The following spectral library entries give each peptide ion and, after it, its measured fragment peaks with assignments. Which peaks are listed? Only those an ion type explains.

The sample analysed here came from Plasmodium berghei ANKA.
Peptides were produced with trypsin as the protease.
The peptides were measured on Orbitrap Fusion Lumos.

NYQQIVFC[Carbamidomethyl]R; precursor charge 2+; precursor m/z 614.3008
136.076	37	immonium Y
158.093	14	y(1)-NH3
175.119	17	y(1)
250.119	99	a(2)
261.089	15	b(2)-NH3
278.113	19	b(2)
406.172	38	b(3)
482.219	62	y(3)
581.289	89	y(4)
694.371	67	y(5)
822.431	100	y(6)
933.467	42	y(7)-NH3
950.489	73	y(7)
Confidence in the match: 0.99

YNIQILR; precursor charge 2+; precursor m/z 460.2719
136.076	100	immonium Y
175.120	15	y(1)
242.151	6	internal-IQ
250.119	7	a(2)
261.088	11	b(2)-NH3
271.177	4	y(2)-NH3
278.114	37	b(2)
288.204	10	y(2)
374.175	4	b(3)-NH3
391.199	7	b(3)
401.289	28	y(3)
511.338	3	y(4)-H2O
512.321	10	y(4)-NH3
529.347	50	y(4)
642.432	61	y(5)
739.448	10	y(6)-NH3
756.475	36	y(6)
Confidence in the match: 0.99

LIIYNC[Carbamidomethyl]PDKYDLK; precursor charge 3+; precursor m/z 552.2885
136.076	22	immonium Y
147.113	22	y(1)
199.181	100	a(2)
227.176	33	b(2)
249.161	32	internal-IY-CO
260.198	44	y(2)
277.155	13	internal-IY
278.114	12	internal-YN
341.184	8	internal-PDK
375.226	7	y(3)
519.751	9	y(8)++
576.774	10	y(9)++
658.304	28	y(10)++
666.385	11	y(5)
714.845	23	y(11)++
878.464	36	y(7)
1152.535	25	y(9)
1315.595	10	y(10)
Confidence in the match: 0.99

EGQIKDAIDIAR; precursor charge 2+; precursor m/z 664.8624
175.119	13	y(1)
186.088	15	internal-GQ
246.157	10	y(2)
297.120	49	b(3)-H2O
315.130	60	b(3)
359.242	41	y(3)
474.266	21	y(4)
600.342	28	y(11)++
655.860	64	parent-H2O++
658.391	29	y(6)
773.418	100	y(7)
901.512	79	y(8)
970.489	15	b(9)
1014.597	39	y(9)
Confidence in the match: 0.99